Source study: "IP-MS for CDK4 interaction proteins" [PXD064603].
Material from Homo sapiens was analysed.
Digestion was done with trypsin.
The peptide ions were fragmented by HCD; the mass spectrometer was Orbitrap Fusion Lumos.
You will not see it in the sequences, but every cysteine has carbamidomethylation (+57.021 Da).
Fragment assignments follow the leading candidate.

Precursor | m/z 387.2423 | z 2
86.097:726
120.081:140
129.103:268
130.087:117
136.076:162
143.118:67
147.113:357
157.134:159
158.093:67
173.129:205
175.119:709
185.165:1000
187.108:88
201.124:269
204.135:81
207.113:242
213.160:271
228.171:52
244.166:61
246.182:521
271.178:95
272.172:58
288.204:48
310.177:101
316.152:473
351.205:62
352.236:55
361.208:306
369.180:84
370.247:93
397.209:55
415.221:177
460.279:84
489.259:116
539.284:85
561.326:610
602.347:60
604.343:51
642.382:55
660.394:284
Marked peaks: 185.165 [a(2)], 86.097 [imm(L/I)], 561.326 [y(5)], 246.182 [y(2)], 316.152 [internal TVD], 147.113 [y(1)], 361.208 [y(3)], 660.394 [y(6)], 213.160 [b(2)], 201.124 [internal VT], 129.103 [y(1)-H2O], 173.129 [internal VT-CO], 415.221 [internal VTVD], 130.087 [y(1)-NH3], 460.279 [y(4)], 642.382 [y(6)-H2O], 228.171 [y(2)-H2O]
Hits:
1. IVTVDVK: almost certain, 99%
PTMs: none | Formula: C35H64N8O11 | Calculated mass: 772.4695 Da | Intensity explained: 68% | Bond coverage: 6 of 6 | Protein: Protein sidekick-2 (SDK2, Q58EX2) | Order taken from the database: none